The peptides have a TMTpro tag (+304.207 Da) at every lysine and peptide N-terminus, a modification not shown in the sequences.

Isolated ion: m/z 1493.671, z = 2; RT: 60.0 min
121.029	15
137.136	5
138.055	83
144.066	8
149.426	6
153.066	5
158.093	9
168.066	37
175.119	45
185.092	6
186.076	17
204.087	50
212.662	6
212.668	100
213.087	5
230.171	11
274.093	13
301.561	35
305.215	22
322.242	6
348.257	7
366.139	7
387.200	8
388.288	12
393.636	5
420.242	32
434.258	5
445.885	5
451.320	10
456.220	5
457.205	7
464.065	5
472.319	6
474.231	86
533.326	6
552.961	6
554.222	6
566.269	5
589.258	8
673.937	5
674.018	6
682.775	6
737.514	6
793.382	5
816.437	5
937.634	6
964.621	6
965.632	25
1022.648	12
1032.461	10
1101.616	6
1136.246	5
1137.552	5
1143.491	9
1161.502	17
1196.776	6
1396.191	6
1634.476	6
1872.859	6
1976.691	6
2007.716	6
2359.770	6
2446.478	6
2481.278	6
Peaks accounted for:
175.119,y1+
387.200,y3+
474.231,y4+
589.258,y5+
1032.461,y10+
1161.502,y11+
420.242,b1+
533.326,b2+
965.632,b3+
1022.648,b4+
158.093,y1-NH3+
456.220,y4-H2O+
457.205,y4-NH3+
1143.491,y11-H2O+
937.634,a3+
305.215,intact tag
Rank 1: DLKGPS(ph)S(ph)QEDESGGLEDSPDR
Match probability: 0.99
Mods: phosphorylation on S6 and phosphorylation on S7
Formula: C104[13C]14H192N28[15N]4O53P2
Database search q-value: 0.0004
Protein match: Band 4.1-like protein 1 (Epb41l1, Q9Z2H5)
Residues: 660-680
Measured neutral mass: 2985.327 Da
Order taken from the database: P5-D10, S12-E16, P19-D20

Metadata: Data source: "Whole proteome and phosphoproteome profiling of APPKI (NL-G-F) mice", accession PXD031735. This one is from Mus musculus. Protease: trypsin. Mass spectrometer: Q Exactive HF. Fragmentation method: HCD.